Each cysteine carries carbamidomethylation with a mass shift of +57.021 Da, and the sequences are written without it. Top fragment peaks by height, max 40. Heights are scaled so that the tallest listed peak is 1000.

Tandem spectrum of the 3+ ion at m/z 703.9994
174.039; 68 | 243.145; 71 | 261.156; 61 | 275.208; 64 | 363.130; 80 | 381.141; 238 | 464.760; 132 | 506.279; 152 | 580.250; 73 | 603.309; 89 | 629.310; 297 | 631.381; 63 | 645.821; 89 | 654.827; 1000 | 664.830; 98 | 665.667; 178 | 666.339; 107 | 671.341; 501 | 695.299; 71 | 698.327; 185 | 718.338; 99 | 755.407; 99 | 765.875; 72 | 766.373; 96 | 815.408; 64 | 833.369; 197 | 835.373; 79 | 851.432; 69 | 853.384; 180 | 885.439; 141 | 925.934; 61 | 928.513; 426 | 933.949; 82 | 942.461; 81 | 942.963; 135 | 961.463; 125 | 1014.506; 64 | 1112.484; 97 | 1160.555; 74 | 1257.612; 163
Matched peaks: {"y2 +NK": 261.156, "y5 +VEN": 603.309, "y6 +D": 718.338, "y7 +D": 833.369, "y8 +K": 961.463, "y10 +AQ": 1160.555, "y11 +P": 1257.612, "y11++": 629.310, "y12++ +A": 664.830, "y14++ +TT": 765.875, "y15++ +V": 815.408, "b2 +KN": 243.145, "b5 +S[Phospho]AV": 580.250, "b8 +TTA": 853.384, "y17-H3PO4++": 885.439, "y18-H3PO4++": 942.461, "b8-H3PO4": 755.407, "b8-H2O": 835.373, "parent-H3PO4+++": 671.341, "parent-NH3+++": 698.327, "y14++ 13C": 766.373, "y18-H3PO4++ 13C": 942.963}
Candidate sequences:
* KNS[Phospho]AVTTAPAQKDDVENNK	0.98
Modifications: phosphorylation on S3
Chemical formula: C83H141N26O36P
Calculated monoisotopic mass: 2108.9739 Da
Precursor mass error: +1.1 ppm
Explained intensity: 50%
Bonds covered: 11 of 18

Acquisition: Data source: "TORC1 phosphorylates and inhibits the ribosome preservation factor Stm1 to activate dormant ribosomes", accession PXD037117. The study covers Saccharomyces cerevisiae and Homo sapiens. The sample: extract: phosphopeptides (Fe(III)-IMAC enrichment). The instrument was Orbitrap Fusion Lumos.